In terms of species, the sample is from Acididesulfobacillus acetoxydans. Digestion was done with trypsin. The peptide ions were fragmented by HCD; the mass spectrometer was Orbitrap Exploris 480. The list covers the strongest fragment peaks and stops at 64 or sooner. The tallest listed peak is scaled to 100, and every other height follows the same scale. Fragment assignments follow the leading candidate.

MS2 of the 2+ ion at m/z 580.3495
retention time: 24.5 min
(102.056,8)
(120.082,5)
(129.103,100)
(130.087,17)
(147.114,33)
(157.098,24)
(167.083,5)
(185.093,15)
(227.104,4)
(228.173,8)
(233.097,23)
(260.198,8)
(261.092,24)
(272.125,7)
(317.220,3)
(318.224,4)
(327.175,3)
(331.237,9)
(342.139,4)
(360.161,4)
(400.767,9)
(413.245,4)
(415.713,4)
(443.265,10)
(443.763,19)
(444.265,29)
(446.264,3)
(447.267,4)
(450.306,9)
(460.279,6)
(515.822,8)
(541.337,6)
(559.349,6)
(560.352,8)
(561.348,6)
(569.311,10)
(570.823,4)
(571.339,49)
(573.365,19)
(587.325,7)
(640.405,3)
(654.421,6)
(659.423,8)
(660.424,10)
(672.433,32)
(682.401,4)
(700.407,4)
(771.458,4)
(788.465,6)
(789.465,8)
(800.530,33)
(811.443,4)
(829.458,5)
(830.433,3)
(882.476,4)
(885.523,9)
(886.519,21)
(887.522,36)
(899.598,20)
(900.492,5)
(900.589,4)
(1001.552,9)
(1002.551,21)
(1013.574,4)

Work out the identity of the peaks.
* 129.103 = y1-H2O
* 571.339 = precursor-H2O++
* 800.530 = y7
* 147.114 = y1
* 672.433 = y6
* 261.092 = b2
* 233.097 = a2
* 899.598 = y8
* 573.365 = y5
* 130.087 = y1-NH3
* 569.311 = b5-H2O
* 400.767 = y7++
* 331.237 = y3
* 450.306 = y8++
* 515.822 = y9++
* 102.056 = a1
* 260.198 = y2
* 228.173 = int VK
* 587.325 = b5
* 460.279 = y4
* 654.421 = y6-H2O
* 900.492 = b8
* 829.458 = b7
* 882.476 = b8-H2O
* 811.443 = b7-H2O
* 682.401 = b6-H2O
* 360.161 = b3
* 700.407 = b6
* 1013.574 = b9
* 413.245 = int VLEA

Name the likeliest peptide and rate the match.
{"EMVKVLEALK": "90%"}

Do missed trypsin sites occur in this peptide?
1 altogether: after K4.

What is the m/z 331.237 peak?
It is y3 at m/z 331.237: the last 3 residues (ALK), charge 1+.